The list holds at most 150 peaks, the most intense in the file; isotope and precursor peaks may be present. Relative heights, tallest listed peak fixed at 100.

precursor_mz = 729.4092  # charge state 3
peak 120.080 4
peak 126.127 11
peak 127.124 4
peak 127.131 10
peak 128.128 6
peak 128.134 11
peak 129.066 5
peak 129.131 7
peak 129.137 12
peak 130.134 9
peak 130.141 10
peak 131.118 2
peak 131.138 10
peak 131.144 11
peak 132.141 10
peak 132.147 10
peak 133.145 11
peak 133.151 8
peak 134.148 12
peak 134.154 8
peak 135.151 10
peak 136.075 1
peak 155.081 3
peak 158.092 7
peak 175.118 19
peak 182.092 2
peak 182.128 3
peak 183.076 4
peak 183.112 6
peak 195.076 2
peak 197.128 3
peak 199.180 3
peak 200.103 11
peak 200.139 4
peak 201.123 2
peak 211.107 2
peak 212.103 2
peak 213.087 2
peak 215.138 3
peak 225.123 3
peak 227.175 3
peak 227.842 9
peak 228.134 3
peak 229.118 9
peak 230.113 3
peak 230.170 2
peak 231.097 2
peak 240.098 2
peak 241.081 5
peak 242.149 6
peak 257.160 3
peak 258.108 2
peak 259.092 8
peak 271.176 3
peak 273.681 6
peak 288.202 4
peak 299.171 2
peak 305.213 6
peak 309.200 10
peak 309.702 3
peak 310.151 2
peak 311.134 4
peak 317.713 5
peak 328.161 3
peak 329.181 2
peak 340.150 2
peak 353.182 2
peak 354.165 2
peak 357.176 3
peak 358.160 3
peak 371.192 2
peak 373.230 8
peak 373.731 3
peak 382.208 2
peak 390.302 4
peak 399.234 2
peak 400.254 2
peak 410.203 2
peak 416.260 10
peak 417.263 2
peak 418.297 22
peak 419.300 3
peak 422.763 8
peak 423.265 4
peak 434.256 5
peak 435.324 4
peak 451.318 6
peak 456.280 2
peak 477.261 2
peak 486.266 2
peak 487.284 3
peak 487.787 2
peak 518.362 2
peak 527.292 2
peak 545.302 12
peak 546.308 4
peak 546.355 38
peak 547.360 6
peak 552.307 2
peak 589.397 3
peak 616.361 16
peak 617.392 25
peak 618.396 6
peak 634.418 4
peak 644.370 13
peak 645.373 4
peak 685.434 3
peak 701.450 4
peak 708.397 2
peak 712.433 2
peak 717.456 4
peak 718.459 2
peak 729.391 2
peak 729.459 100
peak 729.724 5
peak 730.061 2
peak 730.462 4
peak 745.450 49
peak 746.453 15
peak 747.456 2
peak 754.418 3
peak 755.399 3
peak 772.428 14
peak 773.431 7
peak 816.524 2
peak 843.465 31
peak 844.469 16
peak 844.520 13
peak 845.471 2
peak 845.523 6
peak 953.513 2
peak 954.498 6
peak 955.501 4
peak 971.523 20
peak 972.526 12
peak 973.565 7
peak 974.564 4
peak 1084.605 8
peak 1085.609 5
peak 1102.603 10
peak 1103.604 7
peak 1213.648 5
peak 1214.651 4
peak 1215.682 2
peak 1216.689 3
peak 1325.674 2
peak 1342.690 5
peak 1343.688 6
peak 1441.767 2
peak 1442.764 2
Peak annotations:
y1 +R: 175.118
y2 +L: 288.202
y3 +Q: 416.260
y4 +E: 545.302
y5 +V: 644.370
y6 +Q: 772.428
y7 +A: 843.465
y8 +Q: 971.523
y8++: 486.266
y9 +L: 1084.605
y10 +E: 1213.648
y11 +E: 1342.690
y12 +V: 1441.767
b1 +(+304.21)-L: 418.297
b2 +Q: 546.355
b3 +A: 617.392
b4 +Q: 745.450
b5 +V: 844.520
b6 +E: 973.565
b7 +E: 1102.603
b8 +L: 1215.682
y1-NH3: 158.092
y2-NH3: 271.176
y3-NH3: 399.234
y4-H2O: 527.292
y6-H2O: 754.418
y6-NH3: 755.399
y8-H2O: 953.513
y8-NH3: 954.498
y8-H2O++: 477.261
y11-NH3: 1325.674
a1: 390.302
a2: 518.362
a3: 589.397
a4: 717.456
a5: 816.524
internal-QA: 200.103
internal-QV-CO: 200.139
internal-VE-CO: 201.123
internal-VE-H2O: 211.107
internal-QV: 228.134
internal-VE: 229.118
internal-EQ-CO: 230.113
internal-EE-CO: 231.097
internal-EQ-H2O: 240.098
internal-EE-H2O: 241.081
internal-LQ: 242.149
internal-EQ: 258.108
internal-EE: 259.092
internal-AQV: 299.171
internal-QAQ: 328.161
internal-VEE-H2O: 340.150
internal-ELQ-H2O: 353.182
internal-QVE: 357.176
internal-VEE: 358.160
internal-ELQ: 371.192
cleaved tag: 305.213
reporter ion: 126.127
reporter ion: 127.124
reporter ion: 127.131
reporter ion: 128.128
reporter ion: 128.134
reporter ion: 129.131
reporter ion: 129.137
reporter ion: 130.134
reporter ion: 130.141
reporter ion: 131.138
reporter ion: 131.144
reporter ion: 132.141
reporter ion: 132.147
reporter ion: 133.145
reporter ion: 133.151
reporter ion: 134.148
reporter ion: 134.154
reporter ion: 135.151
y3 M+1: 417.263
b1 M+1: 419.300
y4 M+1: 546.308
b2 M+1: 547.360
b3 M+1: 618.396
y5 M+1: 645.373
a4 M+1: 718.459
b4 M+1: 746.453
b4 M+2: 747.456
y6 M+1: 773.431
y7 M+1: 844.469
y7 M+2: 845.471
b5 M+1: 845.523
y8-NH3 M+1: 955.501
y8 M+1: 972.526
b6 M+1: 974.564
y9 M+1: 1085.609
b7 M+1: 1103.604
y10 M+1: 1214.651
b8 M+1: 1216.689
y11 M+1: 1343.688
y12 M+1: 1442.764
Possible sequences:
  (+304.21)-LQAQVEELQAQVEQLR (confidence 99%)
Molecular formula: C88[13C]7H161N25[15N]2O31
Mass error: +1.4 ppm
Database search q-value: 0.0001
Protein match: Cerebellar degeneration-related protein 2-like (CDR2L, Q86X02)
Measured neutral mass: 2185.206 Da
Order taken from the database: none

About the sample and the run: Organism: Homo sapiens. Experimental condition: method: TMTpro 18-plex, Orbitrap HCD MS2. The peptides result from digestion with trypsin. Dissociation method: HCD.